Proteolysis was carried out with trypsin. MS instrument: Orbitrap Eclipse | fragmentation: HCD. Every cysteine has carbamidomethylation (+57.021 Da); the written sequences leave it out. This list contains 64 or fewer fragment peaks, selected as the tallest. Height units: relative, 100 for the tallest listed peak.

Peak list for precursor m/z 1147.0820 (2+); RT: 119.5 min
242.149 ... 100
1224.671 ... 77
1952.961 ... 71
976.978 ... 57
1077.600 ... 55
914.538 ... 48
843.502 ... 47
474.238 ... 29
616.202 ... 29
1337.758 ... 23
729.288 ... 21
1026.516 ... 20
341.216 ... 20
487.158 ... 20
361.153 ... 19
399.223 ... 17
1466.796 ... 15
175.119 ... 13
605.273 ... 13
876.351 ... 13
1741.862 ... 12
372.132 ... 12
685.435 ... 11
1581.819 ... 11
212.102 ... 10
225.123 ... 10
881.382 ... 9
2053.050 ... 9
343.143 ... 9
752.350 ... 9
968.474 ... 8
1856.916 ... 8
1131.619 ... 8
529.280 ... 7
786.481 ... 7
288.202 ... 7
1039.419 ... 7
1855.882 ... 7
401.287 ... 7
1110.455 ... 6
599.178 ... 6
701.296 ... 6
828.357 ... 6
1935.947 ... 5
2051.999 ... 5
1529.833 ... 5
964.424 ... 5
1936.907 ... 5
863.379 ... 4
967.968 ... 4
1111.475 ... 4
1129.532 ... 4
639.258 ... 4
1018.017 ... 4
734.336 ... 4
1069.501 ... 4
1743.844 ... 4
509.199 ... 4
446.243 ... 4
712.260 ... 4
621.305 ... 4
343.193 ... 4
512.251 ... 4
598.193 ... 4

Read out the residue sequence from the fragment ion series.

The precursor's neutral mass is 2292.149 Da, given m/z 1147.0820 and charge 2+.

From the C-terminus, the y series, with water plus one proton (19.018) as its origin:
y1 175.119: +156.101 = R
y2 288.202: +113.083 = L/I
y3 401.287: +113.085 = L/I
y? 685.435: +284.148 = a gap, perhaps Q + R
y? 786.481: +101.046 = T
y? 843.502: +57.021 = G
y? 914.538: +71.036 = A
y? 1077.600: +163.062 = Y
y? 1224.671: +147.071 = F
y? 1337.758: +113.087 = L/I
y? 1466.796: +129.038 = E
y? 1581.819: +115.023 = D
y? 1741.862: +160.043 = C(+57.02)
y? 1952.961: +211.099 = a gap, perhaps N + P
Last y -> MH+ (whole peptide): 340.20 = residues left unassigned

Take a proton (1.007) as the start and read the b series from the N-terminus:
b2 242.149: +241.142 = a gap, perhaps L/I + Q
b3 341.216: +99.067 = V
b? 1069.501: +728.285 = residues left unassigned

Sequence with mass gaps: (241.142 Da)V(211.099 Da)CDELFYAGT(284.148 Da)LLR. L is written for L/I.

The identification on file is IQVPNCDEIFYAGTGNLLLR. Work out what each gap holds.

Gap 241.142 -> IQ (241.143)
Gap 211.099 -> PN (211.096)
Gap 284.148 -> GNL (284.148)
Its calculated mass is 2292.157 Da, and the precursor gives 2292.149.

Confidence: firm, 99%
Peak annotations: 175.119 is y1, 288.202 is y2, 401.287 is y3, 685.435 is y6, 786.481 is y7, 843.502 is y8, 914.538 is y9, 1077.600 is y10, 1224.671 is y11, 1337.758 is y12, 1466.796 is y13, 1581.819 is y14, 1741.862 is y15, 1855.882 is y16, 1952.961 is y17, 976.978 is y17^2, 2051.999 is y18, 1026.516 is y18^2, 242.149 is b2, 341.216 is b3, 1069.501 is b9, 967.968 is y17-H2O^2, 968.474 is y17-NH3^2, 225.123 is b2-NH3, 212.102 is internal PN, 372.132 is internal PNC, 487.158 is internal PNCD, 616.202 is internal PNCDE, 729.288 is internal PNCDEI